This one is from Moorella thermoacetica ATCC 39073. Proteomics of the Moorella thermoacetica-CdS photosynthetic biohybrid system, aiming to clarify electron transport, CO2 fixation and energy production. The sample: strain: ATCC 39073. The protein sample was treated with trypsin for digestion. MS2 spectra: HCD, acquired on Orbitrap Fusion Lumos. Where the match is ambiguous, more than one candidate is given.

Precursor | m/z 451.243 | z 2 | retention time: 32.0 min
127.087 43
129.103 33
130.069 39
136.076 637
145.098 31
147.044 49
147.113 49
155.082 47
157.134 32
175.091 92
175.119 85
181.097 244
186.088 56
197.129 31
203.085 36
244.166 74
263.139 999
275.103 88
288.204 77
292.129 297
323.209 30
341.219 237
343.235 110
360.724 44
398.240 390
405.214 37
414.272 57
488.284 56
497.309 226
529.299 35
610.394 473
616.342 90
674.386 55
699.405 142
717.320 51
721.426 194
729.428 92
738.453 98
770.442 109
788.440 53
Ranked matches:
- MAGLDAPVK, highly likely, 90%
Modified residues: none; Monoisotopic mass: 900.4739 Da; Bond coverage: 6 of 8; Precursor neutral mass: 900.471 Da
What each peak is: 129.103 is y1-H2O+, 147.113 is y1+, 175.091 is a2+, 203.085 is b2+, 343.235 is y3+, 414.272 is y4+, 529.299 is y5+, 699.405 is y7+, 770.442 is y8+
Likely also present: YQIVGPPK, charge 2, m/z 451.26; its peaks: 244.166 is y2+, 292.129 is b2+, 341.219 is y3+, 398.240 is y4+, 405.214 is b3+, 497.309 is y5+, 610.394 is y6+, 738.453 is y7+